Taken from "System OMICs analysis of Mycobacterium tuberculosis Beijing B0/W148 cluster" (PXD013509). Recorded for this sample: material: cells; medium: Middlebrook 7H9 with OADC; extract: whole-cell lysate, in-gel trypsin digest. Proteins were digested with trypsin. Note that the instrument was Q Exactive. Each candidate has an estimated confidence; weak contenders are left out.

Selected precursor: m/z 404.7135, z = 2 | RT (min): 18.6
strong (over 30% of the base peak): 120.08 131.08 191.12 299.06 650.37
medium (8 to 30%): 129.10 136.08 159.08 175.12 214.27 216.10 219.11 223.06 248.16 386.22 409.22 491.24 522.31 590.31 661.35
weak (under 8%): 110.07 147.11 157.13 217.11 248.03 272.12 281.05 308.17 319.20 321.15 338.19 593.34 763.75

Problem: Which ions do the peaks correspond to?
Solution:
* 120.08 = F immonium
* 129.10 = y1-H2O
* 147.11 = y1
* 191.12 = a2
* 219.11 = b2
* 248.16 = y2
* 272.12 = int VGD
* 319.20 = y3
* 491.24 = y5
* 590.31 = y6
* 661.35 = y7

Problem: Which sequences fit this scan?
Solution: FAVGDATK (prob. 99%)